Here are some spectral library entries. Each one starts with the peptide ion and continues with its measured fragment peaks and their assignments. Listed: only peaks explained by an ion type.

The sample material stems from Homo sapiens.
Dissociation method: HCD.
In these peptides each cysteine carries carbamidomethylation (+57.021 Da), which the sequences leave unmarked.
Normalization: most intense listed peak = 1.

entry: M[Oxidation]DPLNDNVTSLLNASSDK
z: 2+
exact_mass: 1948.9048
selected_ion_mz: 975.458
peak_mz: [129.1025, 130.0863, 147.1131, 183.1490, 199.0715, 211.1442, 213.0874, 228.1348, 230.0773, 245.0597, 262.1399, 263.0693, 296.1246, 325.1870, 326.1719, 342.1123, 349.1717, 360.1224, 436.2027, 440.2136, 443.1896, 445.2103, 455.1979, 473.2082, 507.2402, 554.2605, 604.2619, 621.2831, 653.3254, 685.2543, 702.2815, 717.3441, 734.3680, 799.2991, 835.4274, 835.9201, 844.4247, 847.4518, 851.3924, 916.4817, 917.4819, 934.4849, 1017.5272, 1035.5310, 1134.6001, 1248.6422, 1363.6687, 1477.7084, 1687.8436]
h: [0.12, 0.05, 0.12, 0.39, 0.08, 0.16, 0.04, 0.06, 0.07, 0.08, 0.15, 0.47, 0.06, 0.33, 0.10, 0.07, 0.33, 0.38, 0.52, 0.39, 0.06, 0.18, 0.05, 0.10, 0.30, 0.13, 0.05, 0.57, 0.16, 0.07, 0.11, 0.05, 0.47, 0.09, 0.08, 0.10, 0.15, 0.27, 0.05, 0.08, 0.08, 0.44, 0.04, 1.00, 0.24, 0.29, 0.35, 0.61, 0.18]
ann: ["y1-H2O", "y1-NH3", "y1", "internal-PL-CO", "b2-CH4SO", "internal-PL", "internal-DP", "internal-LN", "internal-ND", "b2-H2O", "y2", "b2", "b3-CH4SO", "internal-PLN", "internal-DPL", "b3-H2O", "y3", "b3", "y4", "internal-DPLN", "internal-NDNV", "a4", "b4-H2O", "b4", "y5", "internal-PLNDN", "y6-NH3", "y6", "internal-PLNDNV", "b6-NH3", "b6", "y7-NH3", "y7", "b7-NH3", "y16-H2O++", "y16-NH3++", "y16++", "y8", "b8-CH4SO", "y9-H2O", "y9-H2O 13C", "y9", "y10-H2O", "y10", "y11", "y12", "y13", "y14", "y16"]
Confidence: almost certain, 99%

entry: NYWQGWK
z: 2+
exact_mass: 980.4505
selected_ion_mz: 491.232
peak_mz: [129.1024, 130.0863, 136.0757, 147.1127, 159.0916, 186.0871, 216.1133, 244.1083, 250.1185, 260.1039, 261.0868, 278.1131, 315.1454, 315.1810, 322.1547, 333.1919, 344.1697, 350.1494, 352.6787, 372.1656, 390.2133, 434.2114, 447.1656, 464.1923, 482.7235, 500.2615, 501.2458, 518.2722, 535.2293, 687.3257, 704.3510, 867.4145]
h: [0.12, 0.10, 0.47, 0.19, 0.23, 0.01, 0.02, 0.04, 1.00, 0.02, 0.12, 0.13, 0.09, 0.02, 0.05, 0.13, 0.02, 0.04, 0.01, 0.14, 0.44, 0.02, 0.02, 0.06, 0.02, 0.15, 0.34, 0.35, 0.01, 0.13, 0.87, 0.10]
ann: ["y1-H2O", "y1-NH3", "immonium Y", "y1", "immonium W", "internal-QG", "internal-GW-CO", "internal-GW", "a2", "b2-H2O", "b2-NH3", "b2", "internal-WQ", "y2-H2O", "internal-YW-CO", "y2", "y5-NH3++", "internal-YW", "y5++", "internal-WQG", "y3", "y6++", "b3-NH3", "b3", "precursor-NH3++", "y4-H2O", "y4-NH3", "y4", "internal-YWQG", "y5-NH3", "y5", "y6"]
Confidence: almost certain, 99%